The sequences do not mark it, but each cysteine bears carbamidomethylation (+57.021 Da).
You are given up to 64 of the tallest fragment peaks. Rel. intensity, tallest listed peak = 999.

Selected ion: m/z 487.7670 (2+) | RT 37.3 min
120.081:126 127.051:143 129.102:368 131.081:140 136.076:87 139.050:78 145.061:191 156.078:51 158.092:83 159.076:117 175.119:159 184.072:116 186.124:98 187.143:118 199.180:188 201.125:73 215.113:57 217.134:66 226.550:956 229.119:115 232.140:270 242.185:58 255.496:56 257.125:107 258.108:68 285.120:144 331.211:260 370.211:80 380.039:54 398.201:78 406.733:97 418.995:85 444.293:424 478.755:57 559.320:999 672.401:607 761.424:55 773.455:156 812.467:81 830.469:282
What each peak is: 127.051 b2-H2O; 131.081 internal GT-CO; 145.061 b2; 158.092 y1-NH3; 159.076 internal GT; 175.119 y1; 184.072 b3-H2O; 201.125 internal LD-CO; 215.113 y2-NH3; 229.119 internal LD; 232.140 y2; 285.120 b4-H2O; 331.211 y3; 398.201 b5-H2O; 406.733 y8-H2O++; 444.293 y4; 478.755 p-H2O++; 559.320 y5; 672.401 y6; 773.455 y7; 812.467 y8-H2O; 830.469 y8
Top hit: GSGTLDIVGR
Assignment confidence: 99%
Share of listed intensity explained: 63%
Bond coverage: 8 of 9
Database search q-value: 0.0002
Protein match: NADP-dependent oxidoreductase domain-containing protein (FOMPIDRAFT_1054845, S8EYW1)
Protein positions: 267-276

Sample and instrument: Species: Fomitopsis pinicola. Peptides were produced with trypsin as the protease. Acquired on Orbitrap Exploris 480.